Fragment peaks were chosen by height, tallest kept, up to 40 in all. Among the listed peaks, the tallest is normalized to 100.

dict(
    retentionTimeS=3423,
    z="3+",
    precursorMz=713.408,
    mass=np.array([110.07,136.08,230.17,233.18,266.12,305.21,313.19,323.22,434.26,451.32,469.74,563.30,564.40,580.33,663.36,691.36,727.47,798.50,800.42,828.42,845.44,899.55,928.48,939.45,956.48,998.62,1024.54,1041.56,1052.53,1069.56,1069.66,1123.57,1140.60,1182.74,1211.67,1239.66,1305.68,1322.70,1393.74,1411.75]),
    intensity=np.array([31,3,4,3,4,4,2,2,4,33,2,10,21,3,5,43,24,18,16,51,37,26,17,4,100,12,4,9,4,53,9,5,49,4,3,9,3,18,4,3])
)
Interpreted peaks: 451.32 y1 +K(tmtpro), 564.40 y2 +I, 727.47 y3 +Y, 798.50 y4 +A, 899.55 y5 +T, 998.62 y6 +V, 1069.66 y7 +A, 1182.74 y8 +L, 434.26 b1 +(tmtpro)-E, 563.30 b2 +E, 691.36 b3 +Q, 828.42 b4 +H, 956.48 b5 +Q, 1069.56 b6 +L, 1140.60 b7 +A, 1239.66 b8 +V, 1411.75 b10 +TA, 939.45 b5-NH3, 469.74 b5-H2O(2+), 1052.53 b6-NH3, 1123.57 b7-NH3, 1322.70 b9-H2O, 1393.74 b10-H2O, 663.36 a3, 800.42 a4, 928.48 a5, 1041.56 a6, 1211.67 a8, 266.12 QH internal, 313.19 QLA internal, 110.07 immonium H, 136.08 immonium Y, 305.21 whole tag
Sequence: (tmtpro)-EEQHQLAVTAYIK(tmtpro) (0.99)
Formula: C84[13C]14H158N20[15N]4O28; Calculated monoisotopic mass: 2137.2028 Da; Bonds covered: 12 of 12; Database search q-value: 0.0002; Organism: Rattus norvegicus; Measured neutral mass: 2137.202 Da; Order not shown by the fragments: none

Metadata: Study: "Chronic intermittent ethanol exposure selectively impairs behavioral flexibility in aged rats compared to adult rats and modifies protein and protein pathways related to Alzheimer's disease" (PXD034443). The sample under study is from Rattus norvegicus. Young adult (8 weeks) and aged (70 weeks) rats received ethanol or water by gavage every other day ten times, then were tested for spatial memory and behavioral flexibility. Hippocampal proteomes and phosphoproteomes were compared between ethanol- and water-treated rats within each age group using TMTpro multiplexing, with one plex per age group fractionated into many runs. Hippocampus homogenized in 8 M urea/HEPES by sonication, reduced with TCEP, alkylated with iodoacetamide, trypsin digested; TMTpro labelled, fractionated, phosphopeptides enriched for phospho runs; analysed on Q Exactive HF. The sample: material: hippocampus; time: aged (70 weeks old at start); tmt mix: ethanol gavage and water gavage rats; fraction: 1. Digestion of the proteins employed trypsin. Spectra from Q Exactive HF.